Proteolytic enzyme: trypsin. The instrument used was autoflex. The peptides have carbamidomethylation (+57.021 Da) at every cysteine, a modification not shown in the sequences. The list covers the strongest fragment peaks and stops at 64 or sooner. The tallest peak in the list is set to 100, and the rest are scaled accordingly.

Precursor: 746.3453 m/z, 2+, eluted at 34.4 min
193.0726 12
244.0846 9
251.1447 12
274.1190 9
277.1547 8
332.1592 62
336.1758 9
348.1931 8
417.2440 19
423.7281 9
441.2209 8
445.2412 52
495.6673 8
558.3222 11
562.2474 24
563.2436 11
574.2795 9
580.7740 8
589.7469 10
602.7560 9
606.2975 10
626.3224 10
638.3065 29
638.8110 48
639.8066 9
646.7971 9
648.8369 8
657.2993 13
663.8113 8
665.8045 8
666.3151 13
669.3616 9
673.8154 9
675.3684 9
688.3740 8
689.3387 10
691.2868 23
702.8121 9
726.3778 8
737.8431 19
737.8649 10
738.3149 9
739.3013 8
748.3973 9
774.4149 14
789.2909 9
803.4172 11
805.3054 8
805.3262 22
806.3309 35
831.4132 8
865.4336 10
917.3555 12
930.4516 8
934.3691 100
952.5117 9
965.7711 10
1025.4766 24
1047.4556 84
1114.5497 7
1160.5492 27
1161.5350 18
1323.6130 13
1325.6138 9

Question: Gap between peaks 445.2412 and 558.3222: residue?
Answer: The observed gap, 113.0810, agrees with the residue mass of leucine or isoleucine (L/I), 113.0841.

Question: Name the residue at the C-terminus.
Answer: The residue is arginine (R).

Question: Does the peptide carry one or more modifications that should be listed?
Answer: No reportable modification.

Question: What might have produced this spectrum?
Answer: PAYLLENEEEER (0.99)

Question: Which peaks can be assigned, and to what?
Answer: y4 = 562.2474; y5 = 691.2868; y6 = 805.3262; y7 = 934.3691; y8 = 1047.4556; y9 = 1160.5492; y9++ = 580.7740; y10 = 1323.6130; b3 = 332.1592; b4 = 445.2412; b5 = 558.3222; b8 = 930.4516; y7-NH3 = 917.3555; b6-H2O = 669.3616; precursor-NH3++ = 737.8431; internal YL = 277.1547; internal AYL = 348.1931

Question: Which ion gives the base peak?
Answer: m/z 934.3691 represents y7, namely the last 7 residues (ENEEEER), charge 1+.

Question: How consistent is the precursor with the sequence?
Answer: Computed m/z 746.3517, giving -8.6 ppm error.